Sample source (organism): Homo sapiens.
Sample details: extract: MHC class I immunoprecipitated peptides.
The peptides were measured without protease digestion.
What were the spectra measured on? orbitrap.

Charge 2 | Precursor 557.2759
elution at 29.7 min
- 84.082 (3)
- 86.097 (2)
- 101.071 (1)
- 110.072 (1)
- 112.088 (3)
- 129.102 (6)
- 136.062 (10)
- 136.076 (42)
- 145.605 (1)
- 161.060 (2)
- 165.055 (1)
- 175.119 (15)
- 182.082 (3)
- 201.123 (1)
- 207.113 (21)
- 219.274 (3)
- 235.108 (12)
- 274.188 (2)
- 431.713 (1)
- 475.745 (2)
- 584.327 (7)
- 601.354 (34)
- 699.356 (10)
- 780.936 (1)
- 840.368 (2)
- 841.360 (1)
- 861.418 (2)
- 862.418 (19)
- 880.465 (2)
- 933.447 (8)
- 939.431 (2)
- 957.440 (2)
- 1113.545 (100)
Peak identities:
- y1, 175.119
- y2, 274.188
- y5, 601.354
- y8(2+), 475.745
- b2, 235.108
- b7, 840.368
- b8, 939.431
- y5-NH3, 584.327
- y6-NH3, 699.356
- y7-NH3, 862.418
- y7-NH3(2+), 431.713
- y8-NH3, 933.447
- a2, 207.113
- p, 1113.545
- R-NH3 immonium, 112.088
- Y immonium, 136.076
Best hit: YAYDGNRVR
Estimated confidence: very strong
Formula: C48H72N16O15
Monoisotopic mass: 1112.5363 Da
Precursor error: +0.8 ppm
Cleavages seen: 5 of 8
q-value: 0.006
Source protein: E3 ubiquitin-protein ligase RNF123 (RNF123, Q5XPI4)
Protein positions: 171-179
Neutral mass: 1112.537 Da